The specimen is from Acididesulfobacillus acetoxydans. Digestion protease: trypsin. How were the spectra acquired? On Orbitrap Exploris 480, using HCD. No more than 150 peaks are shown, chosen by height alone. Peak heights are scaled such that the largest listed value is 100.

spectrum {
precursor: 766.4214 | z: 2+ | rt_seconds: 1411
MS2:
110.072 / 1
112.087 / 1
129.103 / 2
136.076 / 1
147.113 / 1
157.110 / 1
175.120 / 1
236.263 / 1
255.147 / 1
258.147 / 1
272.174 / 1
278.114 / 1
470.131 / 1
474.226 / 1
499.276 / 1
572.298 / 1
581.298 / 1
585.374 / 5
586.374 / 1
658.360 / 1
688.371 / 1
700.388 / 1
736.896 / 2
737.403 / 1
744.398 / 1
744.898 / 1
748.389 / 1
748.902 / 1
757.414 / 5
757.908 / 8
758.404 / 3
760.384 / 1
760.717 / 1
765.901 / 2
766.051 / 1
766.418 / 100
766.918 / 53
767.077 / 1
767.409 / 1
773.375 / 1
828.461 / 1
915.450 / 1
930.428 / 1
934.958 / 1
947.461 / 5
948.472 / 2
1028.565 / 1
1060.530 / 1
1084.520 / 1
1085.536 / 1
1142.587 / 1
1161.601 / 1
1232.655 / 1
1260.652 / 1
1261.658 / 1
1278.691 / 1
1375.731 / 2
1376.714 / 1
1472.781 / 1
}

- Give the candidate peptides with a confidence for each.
  RPSYSLQDITVPR
Assignment confidence: 99%
Also possible: -

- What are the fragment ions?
  p++ = 766.418 | p++ iso1 = 766.918 | p-NH3++ = 757.908 | y5 = 585.374 | p-H2O++ = 757.414 | b8 = 947.461 | p-NH3++ iso1 = 758.404 | y12 = 1375.731 | b8 iso1 = 948.472 | y2-NH3 = 255.147 | y1-H2O = 157.110 | y2 = 272.174 | b11 = 1260.652 | y1 = 175.120 | y5 iso1 = 586.374 | b10 = 1161.601 | b10++ = 581.298 | b11 iso1 = 1261.658 | b8-NH3 = 930.428 | y9 = 1028.565 | y11 = 1278.691 | immonium Y = 136.076 | immonium R-NH3 = 112.087 | b10-H2O++ = 572.298 | y6 = 700.388 | b9 = 1060.530 | y7 = 828.461 | y12++ = 688.371 | b8++ = 474.226

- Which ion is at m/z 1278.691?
  m/z 1278.691 is y11: the last 11 residues (SYSLQDITVPR), charge 1+.

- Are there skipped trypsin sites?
  Zero.